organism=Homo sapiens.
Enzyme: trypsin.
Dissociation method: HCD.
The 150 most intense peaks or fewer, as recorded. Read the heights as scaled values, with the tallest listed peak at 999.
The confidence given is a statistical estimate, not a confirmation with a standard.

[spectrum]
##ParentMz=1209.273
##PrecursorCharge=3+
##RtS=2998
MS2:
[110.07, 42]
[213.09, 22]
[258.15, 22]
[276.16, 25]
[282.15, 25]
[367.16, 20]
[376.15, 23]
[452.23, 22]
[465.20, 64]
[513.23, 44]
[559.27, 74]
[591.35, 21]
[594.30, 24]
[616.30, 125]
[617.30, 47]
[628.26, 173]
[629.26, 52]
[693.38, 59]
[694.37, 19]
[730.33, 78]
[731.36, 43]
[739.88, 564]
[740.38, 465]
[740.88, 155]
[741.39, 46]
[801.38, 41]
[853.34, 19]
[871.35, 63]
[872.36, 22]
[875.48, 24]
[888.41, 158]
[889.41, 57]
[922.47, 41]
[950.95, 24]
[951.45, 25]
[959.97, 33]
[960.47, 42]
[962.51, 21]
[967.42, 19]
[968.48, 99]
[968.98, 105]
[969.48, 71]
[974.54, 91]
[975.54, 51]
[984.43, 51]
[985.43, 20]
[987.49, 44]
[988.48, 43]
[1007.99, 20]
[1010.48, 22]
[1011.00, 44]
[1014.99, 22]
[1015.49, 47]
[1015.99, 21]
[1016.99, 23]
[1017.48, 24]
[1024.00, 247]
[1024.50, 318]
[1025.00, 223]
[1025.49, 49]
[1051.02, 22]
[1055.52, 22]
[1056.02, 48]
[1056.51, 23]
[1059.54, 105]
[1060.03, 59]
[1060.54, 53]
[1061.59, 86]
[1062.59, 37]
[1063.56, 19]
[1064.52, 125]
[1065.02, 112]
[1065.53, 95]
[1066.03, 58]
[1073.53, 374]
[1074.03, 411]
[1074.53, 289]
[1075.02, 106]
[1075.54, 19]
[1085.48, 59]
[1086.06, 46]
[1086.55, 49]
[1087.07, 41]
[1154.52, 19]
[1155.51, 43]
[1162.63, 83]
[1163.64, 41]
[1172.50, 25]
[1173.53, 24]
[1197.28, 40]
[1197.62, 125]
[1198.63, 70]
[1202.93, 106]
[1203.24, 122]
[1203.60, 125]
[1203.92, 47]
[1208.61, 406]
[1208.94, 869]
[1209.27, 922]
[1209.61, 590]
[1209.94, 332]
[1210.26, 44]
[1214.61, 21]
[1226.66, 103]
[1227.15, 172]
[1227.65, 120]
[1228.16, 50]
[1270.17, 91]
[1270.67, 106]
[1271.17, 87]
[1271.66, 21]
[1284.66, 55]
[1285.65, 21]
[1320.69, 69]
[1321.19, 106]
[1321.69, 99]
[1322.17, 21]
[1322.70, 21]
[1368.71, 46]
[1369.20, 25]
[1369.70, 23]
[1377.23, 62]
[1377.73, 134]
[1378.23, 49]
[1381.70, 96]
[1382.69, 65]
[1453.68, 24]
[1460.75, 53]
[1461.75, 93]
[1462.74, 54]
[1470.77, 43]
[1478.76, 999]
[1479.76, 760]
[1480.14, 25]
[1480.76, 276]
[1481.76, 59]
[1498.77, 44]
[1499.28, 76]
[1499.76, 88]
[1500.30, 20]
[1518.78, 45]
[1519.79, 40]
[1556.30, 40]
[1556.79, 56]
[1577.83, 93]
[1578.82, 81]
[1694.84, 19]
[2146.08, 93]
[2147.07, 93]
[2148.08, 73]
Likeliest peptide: (ac)-EKSQDGGELTSPALGLASHQVPPSPLVSANGPGEEK
Certainty: possible, 50%
Runners-up: EK(ac)SQDGGELTSPALGLASHQVPPSPLVSANGPGEEK [possible, 50%]
Positional isomers that this scan does not fully resolve.
Protein: Homer protein homolog 3 (HOMER3, Q9NSC5)
Protein positions: 118-153
Taxon: Homo sapiens
Marked peaks, assuming the first:
imm H 110.07
y2-H2O 258.15
y2 276.16
b2-H2O 282.15
internal-SHQV 452.23
y5 559.27
internal-PPSPLV 591.35
y6 616.30
y6 isotope 617.30
y7 730.33
y15-NH3++ 731.36
y15++ 739.88
y15++ isotope 740.38
y15++ 2nd isotope 740.88
y15++ 3rd isotope 741.39
y8 801.38
y9 888.41
y9 isotope 889.41
y10 987.49
y10 isotope 988.48
y22++ 1086.06
y22++ isotope 1086.55
y12 1197.62
precursor-NH3+++ 1203.60
precursor+++ 1209.27
precursor+++ isotope 1209.61
precursor+++ 2nd isotope 1209.94
y25++ 1226.66
y26++ 1270.17
y26++ isotope 1270.67
y26++ 2nd isotope 1271.17
y13 1284.66
y27++ 1320.69
y27++ isotope 1321.19
y27++ 2nd isotope 1321.69
y28-NH3++ 1368.71
y28-NH3++ isotope 1369.20
y28-NH3++ 2nd isotope 1369.70
y28++ 1377.23
y28++ isotope 1377.73
y28++ 2nd isotope 1378.23
y14 1381.70
y15-H2O 1460.75
y30-NH3++ 1461.75
y15 1478.76
y15 isotope 1479.76
y15 2nd isotope 1480.76
y15 3rd isotope 1481.76
y31++ 1498.77
y31++ isotope 1499.28
y32++ 1556.30
y32++ isotope 1556.79
y16 1577.83
y16 isotope 1578.82